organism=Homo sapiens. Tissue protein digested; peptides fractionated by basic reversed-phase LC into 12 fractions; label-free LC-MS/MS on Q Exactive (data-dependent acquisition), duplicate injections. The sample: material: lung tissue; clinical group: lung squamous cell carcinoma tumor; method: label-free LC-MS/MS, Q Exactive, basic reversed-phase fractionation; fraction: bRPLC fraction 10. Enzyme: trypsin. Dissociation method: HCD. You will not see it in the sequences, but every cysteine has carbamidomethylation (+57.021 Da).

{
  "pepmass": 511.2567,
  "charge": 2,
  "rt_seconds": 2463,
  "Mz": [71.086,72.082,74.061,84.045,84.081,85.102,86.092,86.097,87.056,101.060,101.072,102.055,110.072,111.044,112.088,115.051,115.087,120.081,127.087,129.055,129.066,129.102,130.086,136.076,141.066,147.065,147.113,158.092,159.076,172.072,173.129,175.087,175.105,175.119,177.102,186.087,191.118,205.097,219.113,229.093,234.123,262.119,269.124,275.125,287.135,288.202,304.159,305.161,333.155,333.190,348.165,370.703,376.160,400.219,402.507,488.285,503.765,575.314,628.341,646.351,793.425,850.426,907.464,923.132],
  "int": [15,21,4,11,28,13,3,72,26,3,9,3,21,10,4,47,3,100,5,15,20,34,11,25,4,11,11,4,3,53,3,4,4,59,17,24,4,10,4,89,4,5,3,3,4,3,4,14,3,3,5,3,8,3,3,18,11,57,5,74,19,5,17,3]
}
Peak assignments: 175.119 y(1) +R, 304.159 y(2) +E, 488.285 y(4) +AL, 575.314 y(5) +S, 646.351 y(6) +A, 793.425 y(7) +F, 907.464 y(9) +GG, 115.051 b(1) +[Carbamyl]-A, 172.072 b(2) +G, 229.093 b(3) +G, 376.160 b(4) +F, 158.092 y(1)-17, 287.135 y(2)-17, 400.219 y(3)-17, 628.341 y(6)-18, 87.056 a(1), 348.165 a(4), 141.066 int. AS-18, 159.076 int. AS, 177.102 int. GF-28, 191.118 int. FA-28, 205.097 int. GF, 219.113 int. FA, 262.119 int. GGF, 333.155 int. GGFA, 84.045 immonium E-18, 86.097 immonium L/I, 102.055 immonium E, 112.088 immonium R-17, 120.081 immonium F
Top hit: [Carbamyl]-AGGFASALER
Probability correct: 99%
Modifications: carbamylation on the N-terminus
Elemental formula: C43H68N14O15
Backbone bonds with an ion: 8 of 9
Protein: Small ribosomal subunit protein bS1m (MRPS28, Q9Y2Q9)
Taxon: Homo sapiens
Measured neutral mass: 1020.499 Da